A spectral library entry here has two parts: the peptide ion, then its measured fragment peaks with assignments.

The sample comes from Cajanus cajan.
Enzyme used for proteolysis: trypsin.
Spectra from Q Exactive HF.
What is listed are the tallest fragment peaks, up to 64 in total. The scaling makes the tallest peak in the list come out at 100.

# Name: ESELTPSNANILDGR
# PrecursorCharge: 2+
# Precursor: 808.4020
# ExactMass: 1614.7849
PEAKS
136.076: 1
157.097: 1
175.119: 4 y1
181.061: 5
197.128: 3 int(LT-18)
199.071: 8 b2-18
215.139: 6 int(LT)
217.082: 5 b2
232.140: 24 y2
243.134: 4 int(EL)
300.118: 1
310.103: 4
313.187: 1
326.170: 4
328.114: 11 b3-18
346.124: 9 b3
347.167: 3 y3
370.172: 1 int(PSNA)
395.192: 1
402.150: 1
411.150: 1
413.203: 1
429.161: 1
431.214: 2 int(SELT)
441.199: 1 b4-18
447.172: 1
447.230: 1
460.251: 4 y4
524.236: 2
528.775: 3 y10(2+)
542.245: 6 b5-18
545.231: 1
563.247: 1
573.339: 1 y5
610.297: 5
687.379: 1 y6
709.363: 4
758.415: 4 y7
780.401: 3
855.434: 1 y8-17
867.432: 6
872.459: 5 y8
954.465: 15
959.487: 7 y9
1038.533: 3 y10-18
1039.521: 5 y10-17
1053.534: 6
1056.543: 100 y10
1113.564: 4
1157.591: 18 y11
1168.559: 7
1252.674: 1 y12-18
1270.672: 5 y12
Assignment confidence: almost certain, 99%

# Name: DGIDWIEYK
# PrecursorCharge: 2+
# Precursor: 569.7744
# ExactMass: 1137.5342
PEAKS
130.065: 5
130.086: 30 y1-17
132.081: 5
136.076: 47 imm. Y
143.082: 5
143.118: 19
145.061: 14 a2
147.113: 50 y1
157.134: 5
159.092: 32 imm. W
167.081: 5
169.076: 4
172.072: 5
173.056: 24 b2
173.129: 4
175.118: 5
187.086: 5
201.123: 6 int(ID-28)
215.139: 13 int(IE-28)
219.080: 5
222.770: 55
223.107: 5
229.118: 15 int(ID)
240.134: 30
243.134: 33 int(IE)
251.102: 6
255.149: 5
258.145: 8 a3
265.118: 6
272.175: 14 int(WI-28)
274.119: 32 int(DW-28)
284.103: 13
286.140: 14 b3
292.166: 4 y2-18
300.171: 13 int(WI)
302.113: 100 int(DW)
310.176: 98 y2
397.186: 5
401.167: 4 b4
415.198: 39 int(IDW)
421.208: 86 y3-18
429.215: 7 int(WIE)
439.219: 38 y3
458.309: 5
469.276: 7
516.247: 5
526.229: 5
533.235: 4
544.241: 30 int(DWIE)
552.303: 48 y4
611.409: 4
738.382: 47 y5
835.395: 5 y6-18
836.379: 4 y6-17
840.496: 6
853.410: 95 y6
966.489: 5 y7
Assignment confidence: almost certain, 99%

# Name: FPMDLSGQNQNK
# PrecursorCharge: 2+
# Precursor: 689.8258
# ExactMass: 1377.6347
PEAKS
130.086: 10 y1-17
136.076: 20
143.118: 32
147.113: 8 y1
153.102: 35
171.113: 11
175.119: 7
195.087: 7
201.106: 40 int(PM-28)
203.104: 8
209.092: 6
217.134: 42 a2
223.656: 51
223.672: 27
223.681: 22
223.691: 10
226.119: 8
229.100: 25 int(PM)
229.118: 6 int(DL)
233.095: 9
243.109: 7 int(QN)
244.129: 8 y2-17
245.129: 31 b2
261.090: 10
261.156: 26 y2
332.128: 11
344.127: 100 int(PMD)
358.154: 7 b3-18
362.203: 9
371.204: 8 y3-18
372.187: 20 y3-17
389.213: 7 y3
416.225: 9
429.217: 8
457.210: 23 int(PMDL)
491.195: 33 b4
502.232: 9
503.257: 21 y4
529.308: 9
576.284: 21
616.288: 12 y11(2+)
758.343: 12 y7-17
775.369: 93 y7
779.370: 44
871.430: 8 y8-17
878.438: 21
888.461: 41 y8
949.479: 28
986.453: 23 y9-17
1003.481: 90 y9
1078.514: 13
1117.500: 10 y10-17
1134.524: 68 y10
Assignment confidence: almost certain, 99%

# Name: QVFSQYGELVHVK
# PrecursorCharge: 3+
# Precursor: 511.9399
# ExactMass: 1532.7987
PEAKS
130.086: 17 y1-17
136.076: 100 imm. Y
147.113: 25 y1
155.117: 8
173.128: 14
182.129: 24
183.113: 44
187.071: 11 int(GE)
189.069: 9
198.087: 7 int(SQ-18)
199.108: 10
199.180: 18
200.139: 25 a2
207.113: 14
209.139: 23 int(VH-28)
210.123: 19 b2-18
216.097: 18 int(SQ)
218.149: 7
222.481: 18
222.494: 8
227.102: 27
228.134: 15 b2
237.134: 42 int(VH)
246.181: 14 y2
302.554: 6
336.203: 10 int(VHV)
340.186: 9
350.218: 18 int(LVH)
357.192: 10 b3-18
373.207: 24
383.239: 43 y3
426.213: 10
444.222: 11 b4-18
461.249: 17
461.764: 8
462.266: 14
479.261: 13 int(ELVH)
482.308: 28 y4
508.287: 7
536.282: 18
554.274: 12
567.311: 7
567.815: 16
572.282: 29 b5-18
583.345: 15
595.393: 26 y5
605.319: 23
607.356: 8
635.352: 19
676.356: 8
696.428: 8
697.431: 11
699.343: 9
724.434: 13 y6
763.384: 15
781.456: 52 y7
798.413: 9
821.469: 13
825.471: 7
826.473: 8
834.422: 7
891.447: 30
944.519: 29 y8
1036.569: 7
Assignment confidence: almost certain, 99%